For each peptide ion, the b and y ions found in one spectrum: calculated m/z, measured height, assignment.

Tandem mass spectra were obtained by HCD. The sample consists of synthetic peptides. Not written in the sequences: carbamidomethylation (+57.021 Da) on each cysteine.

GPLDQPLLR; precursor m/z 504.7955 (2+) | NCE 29
155.0815=94 b(2)
175.1190=58 y(1)
268.1656=35 b(3)
288.2030=13 y(2)
383.1925=30 b(4)
476.2847=62 y(8)^2
498.3398=100 y(4)
511.2511=14 b(5)
626.3984=57 y(5)
741.4254=93 y(6)
854.5094=58 y(7)

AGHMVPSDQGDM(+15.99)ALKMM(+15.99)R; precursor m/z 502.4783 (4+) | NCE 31
129.0659=8 b(2)
175.1190=33 y(1)
227.1011=4 y(3)^2
266.1248=30 b(3)
297.1469=13 b(6)^2
383.2091=5 y(6)^2
397.1653=45 b(4)
398.1763=7 b(8)^2
453.1948=24 y(3)
456.7268=17 y(7)^2
496.2337=100 b(5)
504.5599=12 y(13)^3
514.2403=5 y(8)^2
542.7510=41 y(9)^2
581.2898=22 y(4)
606.7803=21 y(10)^2
664.2938=16 y(11)^2
694.3738=20 y(5)
707.8098=6 y(12)^2
765.4109=16 y(6)

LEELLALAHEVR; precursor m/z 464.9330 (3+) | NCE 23
175.1190=2 y(1)
243.1339=57 b(2)
270.6481=3 y(4)^2
274.1874=5 y(2)
306.1666=2 y(5)^2
362.7086=5 y(6)^2
372.1765=10 b(3)
398.2272=13 y(7)^2
403.2299=3 y(3)
454.7693=26 y(8)^2
485.2606=3 b(4)
495.7846=1 b(9)^2
511.3113=22 y(9)^2
540.2889=6 y(4)
560.3058=1 b(10)^2
575.8326=100 y(10)^2
598.3447=1 b(5)
611.3260=7 y(5)
640.3539=37 y(11)^2
669.3818=1 b(6)
724.4100=4 y(6)
782.4658=1 b(7)
795.4471=5 y(7)
908.5312=2 y(8)
1021.6153=1 y(9)

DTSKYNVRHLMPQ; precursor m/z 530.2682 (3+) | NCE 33
147.0764=35 y(1)
217.0819=4 b(2)
244.1292=100 y(2)
375.1697=3 y(3)
391.2105=1 y(6)^2
432.2089=1 b(4)
482.7460=1 b(8)^2
488.2537=1 y(4)
551.2755=11 b(9)^2
579.2979=1 y(9)^2
595.2722=1 b(5)
607.8174=24 b(10)^2
643.3453=1 y(10)^2
673.3377=19 b(11)^2
686.8613=1 y(11)^2
709.3151=1 b(6)
781.4138=1 y(6)
808.3835=1 b(7)
964.4847=1 b(8)
1101.5436=1 b(9)

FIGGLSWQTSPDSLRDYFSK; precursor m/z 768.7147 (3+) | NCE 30
147.1128=7 y(1)
234.1448=6 y(2)
261.1598=13 b(2)
318.1812=6 b(3)
375.2027=7 b(4)
544.2766=5 y(4)
614.3038=7 y(10)^2
657.8199=4 y(11)^2
708.3437=11 y(12)^2
772.3730=14 y(13)^2
865.4127=17 y(14)^2
908.9286=37 y(15)^2
965.4707=6 y(16)^2
993.9814=11 y(17)^2
1015.5208=5 y(8)
1022.4922=100 y(18)^2
1079.0342=6 y(19)^2
1227.6005=10 y(10)
1314.6324=7 y(11)
1415.6802=8 y(12)

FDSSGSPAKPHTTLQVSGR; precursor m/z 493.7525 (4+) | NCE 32
175.1190=12 y(1)
209.6241=4 y(4)^2
232.1404=9 y(2)
263.1026=56 b(2)
319.1725=61 y(3)
330.1954=4 y(6)^2
350.1347=7 b(3)
418.2408=82 y(4)
464.5966=23 y(13)^3
476.2369=4 b(14)^3
493.6073=9 y(14)^3
499.7725=6 y(9)^2
512.6145=5 y(15)^3
541.6251=14 y(16)^3
546.2994=77 y(5)
548.2989=32 y(10)^2
556.2620=6 b(11)^2
570.6358=33 y(17)^3
608.9781=16 y(18)^3
612.3464=18 y(11)^2
659.3835=37 y(6)
696.3913=100 y(13)^2
739.9073=15 y(14)^2
760.4312=31 y(7)
768.4181=31 y(15)^2
811.9341=27 y(16)^2
861.4789=16 y(8)
1095.5906=46 y(10)

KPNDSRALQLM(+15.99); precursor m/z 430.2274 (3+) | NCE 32
166.0532=100 y(1)
226.1550=5 b(2)
279.1373=14 y(2)
340.1979=3 b(3)
349.6826=6 b(6)^2
385.2012=10 b(7)^2
441.7432=37 b(8)^2
455.2249=15 b(4)
505.7725=88 b(9)^2
562.3146=9 b(10)^2
1010.5378=13 b(9)

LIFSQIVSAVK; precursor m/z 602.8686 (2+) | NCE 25
147.1128=5 y(1)
227.1754=42 b(2)
246.1812=2 y(2)
317.2183=2 y(3)
372.7343=2 y(7)^2
374.2438=5 b(3)
404.2504=9 y(4)
416.2504=1 y(8)^2
461.2758=2 b(4)
489.7846=20 y(9)^2
503.3188=8 y(5)
546.3266=3 y(10)^2
589.3344=2 b(5)
616.4028=10 y(6)
702.4185=2 b(6)
744.4614=9 y(7)
801.4869=2 b(7)
831.4935=26 y(8)
888.5189=1 b(8)
959.5560=1 b(9)
978.5618=100 y(9)
1058.6245=2 b(10)
1091.6459=3 y(10)

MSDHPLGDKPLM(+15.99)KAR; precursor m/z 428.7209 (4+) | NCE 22
175.1190=1 y(1)
219.0798=1 b(2)
236.0865=1 b(4)^2
246.1561=1 y(2)
366.2153=2 y(6)^2
374.2510=1 y(3)
397.8658=1 b(11)^3
414.5727=12 y(11)^3
427.1791=1 b(8)^2
430.2628=4 y(7)^2
460.2590=6 y(12)^3
471.1656=2 b(4)
487.7762=1 y(8)^2
498.6013=7 y(13)^3
516.2869=6 y(9)^2
521.2864=1 y(4)
527.6119=100 y(14)^3
572.8290=2 y(10)^2
621.3553=14 y(11)^2
634.3705=1 y(5)
689.8848=1 y(12)^2
731.4233=1 y(6)
1031.5667=1 y(9)

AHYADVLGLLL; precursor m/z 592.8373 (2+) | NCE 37
132.1019=9 y(1)
209.1033=21 b(2)
245.1860=33 y(2)
329.1532=1 b(6)^2
372.1666=21 b(3)
385.6952=2 b(7)^2
414.2060=2 b(8)^2
443.2037=8 b(4)
558.2307=38 b(5)
657.2991=53 b(6)
770.3832=15 b(7)
827.4046=100 b(8)
940.4887=32 b(9)

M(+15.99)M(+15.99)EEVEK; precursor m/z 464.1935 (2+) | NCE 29
147.1128=100 y(1)
276.1554=21 y(2)
295.0781=11 b(2)
375.2238=16 y(3)
390.6758=28 y(6)^2
504.2664=47 y(4)
553.1633=15 b(4)
633.3090=70 y(5)
780.3444=20 y(6)